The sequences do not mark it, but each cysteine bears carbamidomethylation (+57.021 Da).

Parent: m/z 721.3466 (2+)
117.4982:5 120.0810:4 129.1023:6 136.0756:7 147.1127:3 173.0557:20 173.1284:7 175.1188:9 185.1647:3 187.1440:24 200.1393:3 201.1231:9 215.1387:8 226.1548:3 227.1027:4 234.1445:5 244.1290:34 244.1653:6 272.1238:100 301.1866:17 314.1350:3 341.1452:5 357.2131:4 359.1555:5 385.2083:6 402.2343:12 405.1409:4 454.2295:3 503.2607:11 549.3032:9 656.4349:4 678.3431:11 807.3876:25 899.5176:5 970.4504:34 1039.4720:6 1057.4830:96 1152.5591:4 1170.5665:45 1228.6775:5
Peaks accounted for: 120.0810: Imm-F, 129.1023: y1-H2O, 136.0756: Imm-Y, 147.1127: y1, 173.0557: b2, 173.1284: IS-CO internal, 201.1231: IS internal, 226.1548: y2-H2O, 244.1290: a3, 244.1653: y2, 272.1238: b3, 301.1866: y3, 357.2131: a4, 385.2083: b4, 402.2343: y4, 454.2295: b5-H2O, 549.3032: y5, 678.3431: y6, 807.3876: y7, 970.4504: y8, 1039.4720: y9-H2O, 1057.4830: y9, 1152.5591: y10-H2O, 1170.5665: y10
Peptide: DGVISYEEFTGPK [99%]
PTMs: none
Monoisotopic mass: 1440.6773 Da
Matched intensity: 82%
Cleavages seen: 11 of 12
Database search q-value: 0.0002
Protein match: peptidylprolyl isomerase (PLOB_00037798, A0ABN8PA33)
Organism: Porites lobata
Measured neutral mass: 1440.679 Da
Residues the ladder does not order: D1-G2

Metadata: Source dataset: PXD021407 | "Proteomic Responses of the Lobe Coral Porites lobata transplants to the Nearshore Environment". The sample comes from Porites lobata. Recorded for this sample: material: coral fragment; extract: host S9 post-mitochondrial protein fraction, tryptic digest. Protease for the digest: trypsin. Spectra were acquired by HCD fragmentation; the instrument was Q Exactive.